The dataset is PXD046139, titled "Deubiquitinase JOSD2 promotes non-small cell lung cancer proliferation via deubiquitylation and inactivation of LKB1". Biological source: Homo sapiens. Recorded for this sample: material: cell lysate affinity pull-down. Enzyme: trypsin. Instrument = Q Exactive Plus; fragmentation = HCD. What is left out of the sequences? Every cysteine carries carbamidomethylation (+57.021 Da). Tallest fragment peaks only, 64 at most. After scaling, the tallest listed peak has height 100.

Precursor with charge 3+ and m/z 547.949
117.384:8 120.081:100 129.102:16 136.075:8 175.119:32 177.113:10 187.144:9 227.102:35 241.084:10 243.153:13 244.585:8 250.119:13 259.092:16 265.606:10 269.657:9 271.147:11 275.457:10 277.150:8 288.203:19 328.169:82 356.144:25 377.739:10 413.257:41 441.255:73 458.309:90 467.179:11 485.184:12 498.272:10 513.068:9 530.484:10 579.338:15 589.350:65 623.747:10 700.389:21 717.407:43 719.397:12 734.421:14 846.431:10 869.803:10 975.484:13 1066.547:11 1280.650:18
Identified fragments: 175.119 y1 | 227.102 internal PE | 241.084 internal EE-H2O | 243.153 a2 | 259.092 internal EE | 271.147 b2 | 288.203 y2 | 328.169 b3 | 356.144 internal PEE | 413.257 a4 | 441.255 b4 | 458.309 y4 | 485.184 internal PEEE | 589.350 y5 | 717.407 y6 | 975.484 y8
Top hit: (+26.02)-IMGIPEEEQMGLLR
Certainty: probable
Other possibilities: -
Mods: an acetaldehyde adduct on the N-terminus
Monoisotopic mass: 1640.8266 Da
Intensity explained: 60%
Cleavages seen: 9 of 13
Protein: Myosin-9 (MYH9, P35579)
Measured neutral mass: 1640.825 Da